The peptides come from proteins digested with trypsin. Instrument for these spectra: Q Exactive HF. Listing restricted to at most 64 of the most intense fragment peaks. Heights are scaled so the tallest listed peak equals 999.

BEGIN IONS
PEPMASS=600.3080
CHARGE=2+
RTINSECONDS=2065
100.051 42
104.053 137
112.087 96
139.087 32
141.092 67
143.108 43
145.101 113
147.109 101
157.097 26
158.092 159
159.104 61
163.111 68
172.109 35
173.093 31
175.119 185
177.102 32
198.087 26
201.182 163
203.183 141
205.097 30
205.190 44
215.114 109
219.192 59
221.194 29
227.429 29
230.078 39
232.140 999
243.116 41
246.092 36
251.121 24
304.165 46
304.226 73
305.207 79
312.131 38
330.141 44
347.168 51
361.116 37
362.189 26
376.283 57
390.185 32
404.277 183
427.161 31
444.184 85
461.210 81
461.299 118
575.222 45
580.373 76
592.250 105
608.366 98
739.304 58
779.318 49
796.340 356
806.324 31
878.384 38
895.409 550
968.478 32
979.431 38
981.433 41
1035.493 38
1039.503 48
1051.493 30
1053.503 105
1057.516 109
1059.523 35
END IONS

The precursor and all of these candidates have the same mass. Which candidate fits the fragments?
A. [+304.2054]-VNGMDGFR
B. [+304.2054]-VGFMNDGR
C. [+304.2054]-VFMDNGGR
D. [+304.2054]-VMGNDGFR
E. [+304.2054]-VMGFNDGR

B. b and y ions that find a matching peak: 3 for A, 10 for B, 5 for C, 3 for D and 7 for E.

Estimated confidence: near certain, 99%
Identified fragments: immonium M = 104.053; immonium R-NH3 = 112.087; y1-NH3+ = 158.092; y1+ = 175.119; int(GF-CO) = 177.102; int(GF) = 205.097; y2-NH3+ = 215.114; int(ND) = 230.078; y2+ = 232.140; int(MN) = 246.092; y3-NH3+ = 330.141; y3+ = 347.168; int(MND) = 361.116; a1+ = 376.283; b1+ = 404.277; y4-NH3+ = 444.184; y4+ = 461.210; b2+ = 461.299; y5-NH3+ = 575.222; a3+ = 580.373; y5+ = 592.250; b3+ = 608.366; y7-NH3+ = 779.318; y7+ = 796.340; b6+ = 968.478